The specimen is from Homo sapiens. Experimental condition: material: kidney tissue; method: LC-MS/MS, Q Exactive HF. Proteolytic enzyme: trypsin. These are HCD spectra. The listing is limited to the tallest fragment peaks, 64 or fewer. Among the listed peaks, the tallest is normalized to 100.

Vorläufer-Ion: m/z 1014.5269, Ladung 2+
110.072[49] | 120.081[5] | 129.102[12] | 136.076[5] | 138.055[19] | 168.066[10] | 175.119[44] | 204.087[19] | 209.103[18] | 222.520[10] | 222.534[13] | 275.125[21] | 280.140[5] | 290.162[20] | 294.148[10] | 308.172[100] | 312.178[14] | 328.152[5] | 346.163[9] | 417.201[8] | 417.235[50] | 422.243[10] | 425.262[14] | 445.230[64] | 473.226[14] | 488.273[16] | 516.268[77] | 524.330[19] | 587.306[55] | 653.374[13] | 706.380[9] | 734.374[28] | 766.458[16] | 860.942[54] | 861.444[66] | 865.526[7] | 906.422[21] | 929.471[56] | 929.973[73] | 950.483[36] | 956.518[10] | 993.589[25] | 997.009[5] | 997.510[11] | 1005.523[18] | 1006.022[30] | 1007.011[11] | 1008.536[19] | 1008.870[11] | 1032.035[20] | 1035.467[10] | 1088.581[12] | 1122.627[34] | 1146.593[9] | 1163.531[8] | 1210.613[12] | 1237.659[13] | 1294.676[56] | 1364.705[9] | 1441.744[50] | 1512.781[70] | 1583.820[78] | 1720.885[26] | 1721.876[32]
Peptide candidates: {"AVHHAAFGDEGAVIEVLHR": 0.99}
Modifications: none
Elemental formula: C90H138N28O26
Calculated monoisotopic mass: 2027.0337 Da
Error: +2.7 ppm
Explained intensity: 83%
Bond coverage: 16 of 18
From protein: E3 ubiquitin-protein ligase MIB1 (MIB1, Q86YT6)
Order not fixed by the main ion series: A1-V2, G11-A12
Peak identities: 110.072: Imm-H, 120.081: Imm-F, 175.119: y1, 209.103: int HA, 275.125: int HH, 280.140: int HAA, 290.162: b3-H2O, 308.172: b3, 312.178: y2, 346.163: int HHA, 417.201: int HHAA, 417.235: a4, 425.262: y3, 445.230: b4, 488.273: a5, 516.268: b5, 524.330: y4, 587.306: b6, 653.374: y5, 706.380: a7, 734.374: b7, 766.458: y6, 860.942: y16^2, 861.444: y16^2+i, 865.526: y7, 906.422: b9, 929.471: y17^2, 929.973: y17^2+i, 993.589: y9, 1005.523: prec-H2O^2, 1006.022: prec-H2O^2+i, 1035.467: b10, 1122.627: y10, 1163.531: b12, 1237.659: y11, 1294.676: y12, 1441.744: y13, 1512.781: y14, 1583.820: y15, 1720.885: y16, 1721.876: y16+i